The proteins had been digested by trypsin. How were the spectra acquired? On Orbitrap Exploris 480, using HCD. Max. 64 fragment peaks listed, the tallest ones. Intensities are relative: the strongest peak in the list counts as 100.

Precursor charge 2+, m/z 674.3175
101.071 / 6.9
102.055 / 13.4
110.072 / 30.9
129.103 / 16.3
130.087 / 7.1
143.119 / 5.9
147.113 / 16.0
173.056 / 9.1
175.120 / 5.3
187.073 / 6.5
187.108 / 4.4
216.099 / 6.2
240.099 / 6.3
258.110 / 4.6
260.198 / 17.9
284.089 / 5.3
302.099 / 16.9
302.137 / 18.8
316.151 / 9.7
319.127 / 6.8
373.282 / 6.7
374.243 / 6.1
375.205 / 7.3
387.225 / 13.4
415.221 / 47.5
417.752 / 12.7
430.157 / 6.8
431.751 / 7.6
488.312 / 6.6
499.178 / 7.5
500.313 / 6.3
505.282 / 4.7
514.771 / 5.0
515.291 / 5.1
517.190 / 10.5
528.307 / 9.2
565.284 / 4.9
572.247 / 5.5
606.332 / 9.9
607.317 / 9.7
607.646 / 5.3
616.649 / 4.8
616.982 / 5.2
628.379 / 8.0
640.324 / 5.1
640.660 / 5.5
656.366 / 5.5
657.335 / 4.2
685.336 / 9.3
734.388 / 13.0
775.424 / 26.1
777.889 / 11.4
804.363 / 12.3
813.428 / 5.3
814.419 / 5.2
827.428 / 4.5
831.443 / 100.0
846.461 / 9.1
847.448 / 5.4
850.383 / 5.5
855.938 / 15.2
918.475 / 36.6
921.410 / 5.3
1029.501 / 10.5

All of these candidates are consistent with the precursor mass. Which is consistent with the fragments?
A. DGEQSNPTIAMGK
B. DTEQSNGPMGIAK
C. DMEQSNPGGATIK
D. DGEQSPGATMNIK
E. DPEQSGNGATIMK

Answer: D, DGEQSPGATMNIK. Matched ions (b and y): 7 for A, 1 for B, 2 for C, 12 for D and 2 for E.

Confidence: 99%
Peak annotations:
mz,ion
147.113,y1
260.198,y2
374.243,y3
505.282,y4
606.332,y5
734.388,y7
831.443,y8
918.475,y9
173.056,b2
302.099,b3
430.157,b4
517.190,b5
129.103,y1-18
130.087,y1-17
813.428,y8-18
814.419,y8-17
1029.501,y10-17
514.771,y10-18^2
284.089,b3-18
499.178,b5-18
187.073,int GE
216.099,int QS
240.099,int EQ-18
258.110,int EQ
101.071,Imm-Q
102.055,Imm-E
Looks chimeric with: KRTEIPHANDTSFGVGHAPLSTTEK, 4+, precursor 674.10. Ions: y5 565.284, b5 628.379, y7 775.424, y8 846.461